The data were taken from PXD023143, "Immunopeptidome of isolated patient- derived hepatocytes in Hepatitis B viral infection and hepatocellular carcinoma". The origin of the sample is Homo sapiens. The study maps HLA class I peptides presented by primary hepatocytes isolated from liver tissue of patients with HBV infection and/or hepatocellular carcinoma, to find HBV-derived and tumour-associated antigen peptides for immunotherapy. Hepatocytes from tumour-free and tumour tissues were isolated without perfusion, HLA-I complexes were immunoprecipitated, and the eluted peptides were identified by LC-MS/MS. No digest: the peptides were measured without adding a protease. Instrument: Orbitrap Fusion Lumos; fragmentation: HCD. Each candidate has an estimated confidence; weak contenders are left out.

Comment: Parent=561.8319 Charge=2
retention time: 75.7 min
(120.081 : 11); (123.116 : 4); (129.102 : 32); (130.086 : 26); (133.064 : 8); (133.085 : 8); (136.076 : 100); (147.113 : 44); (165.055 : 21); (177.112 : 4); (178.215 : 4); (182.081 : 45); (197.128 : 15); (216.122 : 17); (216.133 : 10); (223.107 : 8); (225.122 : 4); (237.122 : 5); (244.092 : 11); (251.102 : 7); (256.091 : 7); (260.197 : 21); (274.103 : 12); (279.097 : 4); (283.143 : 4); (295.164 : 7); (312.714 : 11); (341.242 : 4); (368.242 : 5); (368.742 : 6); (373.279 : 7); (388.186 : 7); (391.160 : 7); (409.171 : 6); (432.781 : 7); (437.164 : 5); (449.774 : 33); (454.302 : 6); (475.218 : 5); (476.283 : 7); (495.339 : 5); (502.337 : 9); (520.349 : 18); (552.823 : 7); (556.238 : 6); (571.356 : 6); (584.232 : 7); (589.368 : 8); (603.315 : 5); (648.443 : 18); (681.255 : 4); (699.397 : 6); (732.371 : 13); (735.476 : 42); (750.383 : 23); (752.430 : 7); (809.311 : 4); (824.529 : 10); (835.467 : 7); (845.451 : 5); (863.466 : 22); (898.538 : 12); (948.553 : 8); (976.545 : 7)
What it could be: {"[-17.0265]-QLYSKFLLK": "99%"}
Bonds covered: 7 of 8 | Order not fixed by the main ion series: Q1-L2
What each peak is:
120.081 immonium F
129.102 y1-H2O
130.086 y1-NH3
136.076 immonium Y
147.113 y1
197.128 a2
216.133 internal SK
223.107 internal YS-CO
225.122 b2
251.102 internal YS
260.197 y2
368.242 y6(2+)
373.279 y3
388.186 b3
449.774 y7(2+)
475.218 b4
476.283 internal SKFL
502.337 y4-H2O
520.349 y4
552.823 precursor-H2O(2+)
603.315 b5
648.443 y5
732.371 b6-H2O
735.476 y6
750.383 b6
835.467 a7
845.451 b7-H2O
863.466 b7
898.538 y7
948.553 a8
976.545 b8